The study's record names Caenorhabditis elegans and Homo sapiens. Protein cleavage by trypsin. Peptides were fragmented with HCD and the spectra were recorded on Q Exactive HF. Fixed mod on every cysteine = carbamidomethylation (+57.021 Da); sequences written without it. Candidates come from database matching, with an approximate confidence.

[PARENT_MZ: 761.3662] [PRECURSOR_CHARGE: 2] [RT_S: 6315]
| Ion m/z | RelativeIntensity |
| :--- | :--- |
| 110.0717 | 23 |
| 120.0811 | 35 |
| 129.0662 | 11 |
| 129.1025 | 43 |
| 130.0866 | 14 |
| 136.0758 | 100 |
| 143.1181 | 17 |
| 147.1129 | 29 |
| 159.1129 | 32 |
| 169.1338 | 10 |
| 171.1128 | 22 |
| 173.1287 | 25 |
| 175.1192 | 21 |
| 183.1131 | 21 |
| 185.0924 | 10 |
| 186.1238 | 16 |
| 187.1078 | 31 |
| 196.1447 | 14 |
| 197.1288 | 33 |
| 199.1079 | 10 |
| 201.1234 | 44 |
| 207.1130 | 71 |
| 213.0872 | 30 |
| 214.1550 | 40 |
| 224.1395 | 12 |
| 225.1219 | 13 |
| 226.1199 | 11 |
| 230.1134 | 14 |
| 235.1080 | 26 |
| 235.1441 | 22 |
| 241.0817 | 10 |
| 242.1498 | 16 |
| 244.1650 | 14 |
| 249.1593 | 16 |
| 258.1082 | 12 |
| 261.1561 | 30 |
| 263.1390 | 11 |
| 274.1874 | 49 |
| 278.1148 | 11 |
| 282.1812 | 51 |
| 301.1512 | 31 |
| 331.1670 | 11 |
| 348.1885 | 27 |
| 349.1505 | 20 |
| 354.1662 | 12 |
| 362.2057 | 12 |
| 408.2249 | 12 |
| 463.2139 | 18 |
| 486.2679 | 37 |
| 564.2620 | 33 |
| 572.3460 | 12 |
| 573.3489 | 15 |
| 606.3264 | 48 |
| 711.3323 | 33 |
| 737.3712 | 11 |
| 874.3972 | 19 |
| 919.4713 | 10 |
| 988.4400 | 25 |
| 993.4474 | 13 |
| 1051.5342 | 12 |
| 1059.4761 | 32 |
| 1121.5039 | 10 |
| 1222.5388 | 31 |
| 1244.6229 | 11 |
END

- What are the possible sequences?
  LSVYANYFTDSNK
ID confidence: secure, 99%

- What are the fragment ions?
  - 136.0758: imm(Y)
- 282.1812: b3-H2O
- 201.1234: b2
- 129.1025: y1-H2O
- 120.0811: imm(F)
- 564.2620: y5
- 711.3323: y6
- 1059.4761: y9
- 1222.5388: y10
- 261.1561: y2
- 147.1129: y1
- 348.1885: y3
- 988.4400: y8
- 173.1287: a2
- 183.1131: b2-H2O
- 349.1505: int YAN
- 874.3972: y7
- 463.2139: y4
- 130.0866: y1-NH3

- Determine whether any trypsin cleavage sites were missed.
  No missed sites.